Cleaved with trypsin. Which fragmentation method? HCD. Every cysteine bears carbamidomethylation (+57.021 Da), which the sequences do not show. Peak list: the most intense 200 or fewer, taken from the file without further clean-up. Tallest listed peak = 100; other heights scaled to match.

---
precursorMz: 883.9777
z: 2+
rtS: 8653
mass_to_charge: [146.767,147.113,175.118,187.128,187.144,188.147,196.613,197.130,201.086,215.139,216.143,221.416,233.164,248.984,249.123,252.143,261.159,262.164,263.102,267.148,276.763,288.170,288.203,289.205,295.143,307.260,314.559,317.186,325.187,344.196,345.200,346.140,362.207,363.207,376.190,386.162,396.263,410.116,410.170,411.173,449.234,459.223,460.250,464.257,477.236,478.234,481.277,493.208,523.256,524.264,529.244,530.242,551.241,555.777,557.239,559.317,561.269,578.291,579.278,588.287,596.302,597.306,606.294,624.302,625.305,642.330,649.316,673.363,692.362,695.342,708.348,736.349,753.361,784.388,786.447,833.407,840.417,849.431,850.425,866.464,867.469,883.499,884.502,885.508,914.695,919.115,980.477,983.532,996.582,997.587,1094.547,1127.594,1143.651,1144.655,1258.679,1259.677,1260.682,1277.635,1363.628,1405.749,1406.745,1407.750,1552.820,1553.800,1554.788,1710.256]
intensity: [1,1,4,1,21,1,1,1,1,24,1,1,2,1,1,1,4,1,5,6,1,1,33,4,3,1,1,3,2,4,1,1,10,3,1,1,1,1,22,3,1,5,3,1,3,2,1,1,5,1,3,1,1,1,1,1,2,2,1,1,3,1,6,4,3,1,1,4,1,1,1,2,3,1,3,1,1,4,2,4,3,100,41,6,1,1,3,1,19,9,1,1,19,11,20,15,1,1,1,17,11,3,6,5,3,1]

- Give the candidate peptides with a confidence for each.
  TLFFDFLPLNVGDIR, 0.99

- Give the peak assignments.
  175.12 [y1] | 187.14 [a2] | 188.15 [a2 iso1] | 197.13 [b2-18] | 215.14 [b2] | 216.14 [b2 iso1] | 233.16 [int. LF-28] | 261.16 [int. LF] | 262.16 [int. LF iso1] | 263.10 [int. FD] | 267.15 [int. FF-28] | 288.20 [y2] | 289.21 [y2 iso1] | 295.14 [int. FF] | 325.19 [int. PLN] | 344.20 [b3-18] | 345.20 [b3-18 iso1] | 362.21 [b3] | 363.21 [b3 iso1] | 410.17 [int. FFD] | 411.17 [int. FFD iso1] | 460.25 [y4] | 481.28 [int. PLNVG] | 523.26 [int. LFFD] | 524.26 [int. LFFD iso1] | 557.24 [int. FFDF] | 559.32 [y5] | 596.30 [int. PLNVGD] | 597.31 [int. PLNVGD iso1] | 606.29 [b5-18] | 624.30 [b5] | 673.36 [y6] | 753.36 [b6-18] | 786.45 [y7] | 866.46 [y8-17] | 867.47 [y8-17 iso1] | 996.58 [y9] | 997.59 [y9 iso1] | 1143.65 [y10] | 1144.66 [y10 iso1] | 1258.68 [y11] | 1259.68 [y11 iso1] | 1260.68 [y11 iso2] | 1405.75 [y12] | 1406.75 [y12 iso1] | 1407.75 [y12 iso2] | 1552.82 [y13]

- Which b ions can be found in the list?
  b2, b3 and b5.

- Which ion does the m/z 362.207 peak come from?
  Peak m/z 362.207 -> b3: the first 3 residues (TLF), charge 1+.